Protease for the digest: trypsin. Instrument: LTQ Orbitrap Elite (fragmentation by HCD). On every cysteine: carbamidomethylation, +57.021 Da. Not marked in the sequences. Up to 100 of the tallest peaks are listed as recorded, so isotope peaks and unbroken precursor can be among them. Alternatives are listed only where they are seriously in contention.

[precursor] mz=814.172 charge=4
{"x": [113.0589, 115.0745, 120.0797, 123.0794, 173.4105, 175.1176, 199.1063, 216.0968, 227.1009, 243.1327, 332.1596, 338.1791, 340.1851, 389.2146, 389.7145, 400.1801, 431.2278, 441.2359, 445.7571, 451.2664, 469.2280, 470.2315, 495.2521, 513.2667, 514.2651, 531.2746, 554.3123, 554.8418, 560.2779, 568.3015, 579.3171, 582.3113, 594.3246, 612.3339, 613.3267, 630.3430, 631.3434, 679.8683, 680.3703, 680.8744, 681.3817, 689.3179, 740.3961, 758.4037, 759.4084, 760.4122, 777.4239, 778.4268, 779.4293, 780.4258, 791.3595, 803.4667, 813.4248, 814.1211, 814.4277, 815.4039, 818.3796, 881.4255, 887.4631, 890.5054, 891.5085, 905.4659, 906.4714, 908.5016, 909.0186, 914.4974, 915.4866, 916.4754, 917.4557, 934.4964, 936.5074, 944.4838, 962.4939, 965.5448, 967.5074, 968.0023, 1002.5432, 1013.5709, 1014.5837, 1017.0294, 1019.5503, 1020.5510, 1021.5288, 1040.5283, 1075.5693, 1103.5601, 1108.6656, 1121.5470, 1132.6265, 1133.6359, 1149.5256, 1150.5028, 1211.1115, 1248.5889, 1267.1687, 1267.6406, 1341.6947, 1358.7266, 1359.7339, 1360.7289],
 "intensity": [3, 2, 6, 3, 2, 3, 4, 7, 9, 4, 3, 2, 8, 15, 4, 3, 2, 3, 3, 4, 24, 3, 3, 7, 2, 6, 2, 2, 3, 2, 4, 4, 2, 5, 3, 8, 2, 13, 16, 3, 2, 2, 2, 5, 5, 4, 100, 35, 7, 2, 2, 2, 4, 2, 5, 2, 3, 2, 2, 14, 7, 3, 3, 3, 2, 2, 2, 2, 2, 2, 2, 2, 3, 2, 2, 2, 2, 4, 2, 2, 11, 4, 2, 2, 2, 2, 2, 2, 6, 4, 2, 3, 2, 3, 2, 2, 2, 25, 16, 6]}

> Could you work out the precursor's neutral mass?
Result 3252.659 Da; calc: (m/z − 1.00728) × 4.

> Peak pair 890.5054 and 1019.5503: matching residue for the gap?
With a residue mass of 129.0426, glutamate (E) matches the gap of 129.0449.

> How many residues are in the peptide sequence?
28 residues.

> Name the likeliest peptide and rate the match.
SQTTLVQFGLNEETFTVPELEIPTQIYR
Match confidence: 0.99

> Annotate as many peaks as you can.
175.1176 (y1), 338.1791 (y2), 451.2664 (y3), 579.3171 (y4), 680.3703 (y5), 777.4239 (y6), 389.2146 (y6++), 890.5054 (y7), 445.7571 (y7++), 1019.5503 (y8), 1132.6265 (y9), 1358.7266 (y11), 679.8683 (y11++), 216.0968 (b2), 531.2746 (b5), 630.3430 (b6), 758.4037 (b7), 905.4659 (b8), 962.4939 (b9), 1075.5693 (b10), 1341.6947 (y11-NH3), 400.1801 (b4-H2O), 513.2667 (b5-H2O), 612.3339 (b6-H2O), 613.3267 (b6-NH3), 740.3961 (b7-H2O), 887.4631 (b8-H2O), 944.4838 (b9-H2O), 934.4964 (a9), 199.1063 (PT internal), 227.1009 (PE internal), 243.1327 (EL internal), 340.1851 (PEL internal), 441.2359 (EIPT internal), 469.2280 (PELE internal), 582.3113 (PELEI internal), 120.0797 (imm. F), 389.7145 (y6++ isotope), 470.2315 (PELE internal isotope), 514.2651 (b5-H2O isotope), 631.3434 (b6 isotope), 759.4084 (b7 isotope), 760.4122 (b7 2nd isotope), 778.4268 (y6 isotope), 779.4293 (y6 2nd isotope), 780.4258 (y6 3rd isotope), 891.5085 (y7 isotope), 906.4714 (b8 isotope), 1020.5510 (y8 isotope), 1133.6359 (y9 isotope), 1359.7339 (y11 isotope), 1360.7289 (y11 2nd isotope)